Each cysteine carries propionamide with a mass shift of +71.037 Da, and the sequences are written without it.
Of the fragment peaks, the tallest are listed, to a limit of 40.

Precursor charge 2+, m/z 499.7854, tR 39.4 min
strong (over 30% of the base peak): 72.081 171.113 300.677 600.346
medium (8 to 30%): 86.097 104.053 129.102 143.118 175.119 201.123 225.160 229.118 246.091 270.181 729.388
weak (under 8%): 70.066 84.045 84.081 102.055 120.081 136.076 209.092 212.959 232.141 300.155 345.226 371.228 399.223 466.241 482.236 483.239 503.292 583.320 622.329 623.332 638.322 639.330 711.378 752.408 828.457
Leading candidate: GLVEPGTLGR, probability 0.99
Modified residues: none
Molecular formula: C43H75N13O14
Calculated monoisotopic mass: 997.5556 Da
Error: +0.6 ppm
Share of listed intensity explained: 80%
Bond coverage: 7 of 9
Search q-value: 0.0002
Measured neutral mass: 997.556 Da
Specificity: one end was not made by the enzyme
Marked peaks:
ion	m/z
y6	600.346
imm(V)	72.081
b2	171.113
y6^2	300.677
b3	270.181
imm(L/I)	86.097
a2	143.118
y7	729.388
internal VE	229.118
internal VE-28	201.123
y1	175.119
y5	503.292
y8	828.457
imm(P)	70.066
y2	232.141
y7-18	711.378
y3	345.226
imm(E)	102.055
a4	371.228
y6-17	583.320
imm(E-18)	84.045
b4	399.223

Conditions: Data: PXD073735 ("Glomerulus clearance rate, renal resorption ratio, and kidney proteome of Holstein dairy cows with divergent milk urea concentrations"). The sample under study is from Bos taurus. Cleaved with trypsin. Recorded on Q Exactive HF.